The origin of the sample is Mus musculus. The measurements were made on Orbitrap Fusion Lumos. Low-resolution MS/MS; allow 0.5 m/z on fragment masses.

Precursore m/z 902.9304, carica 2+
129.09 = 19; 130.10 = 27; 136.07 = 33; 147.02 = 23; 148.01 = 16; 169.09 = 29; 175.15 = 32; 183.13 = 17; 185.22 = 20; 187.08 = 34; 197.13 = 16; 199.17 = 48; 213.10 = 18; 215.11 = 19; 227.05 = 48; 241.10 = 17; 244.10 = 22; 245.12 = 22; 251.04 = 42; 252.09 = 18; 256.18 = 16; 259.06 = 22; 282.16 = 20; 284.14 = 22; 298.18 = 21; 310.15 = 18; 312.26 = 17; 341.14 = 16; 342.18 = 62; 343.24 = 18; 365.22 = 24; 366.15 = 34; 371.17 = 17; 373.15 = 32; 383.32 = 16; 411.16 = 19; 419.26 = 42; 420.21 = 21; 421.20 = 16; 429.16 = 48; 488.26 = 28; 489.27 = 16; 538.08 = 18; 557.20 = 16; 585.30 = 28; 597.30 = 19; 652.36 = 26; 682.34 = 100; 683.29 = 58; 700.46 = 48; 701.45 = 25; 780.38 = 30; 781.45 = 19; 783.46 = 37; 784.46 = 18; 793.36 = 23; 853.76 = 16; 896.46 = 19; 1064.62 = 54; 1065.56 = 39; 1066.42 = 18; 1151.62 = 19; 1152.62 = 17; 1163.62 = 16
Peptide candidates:
1. LTPEDSPALT(ph)PPSPFR: about even, 60%
2. LTPEDSPALTPPS(ph)PFR: less likely, 35%
Source protein: Metabotropic glutamate receptor 1 (Grm1, P97772)
Residues: 1142-1157
Labelled peaks (first sequence): 175.15 y1 +R; 419.26 y3 +PF; 700.46 y6 +PPS; 1065.56 y9 +ALT(ph); 215.11 b2 +LT; 312.26 b3 +P; 488.26 y4-18; 585.30 y5-18; 783.46 y7-98; 896.46 y8-98; 1064.62 y10-98; 1151.62 y11-98; 197.13 b2-18; 793.36 b8-18; 187.08 a2; 284.14 a3; 701.45 y6 isotope; 784.46 y7-98 isotope; 1066.42 y9 isotope; 1152.62 y11-98 isotope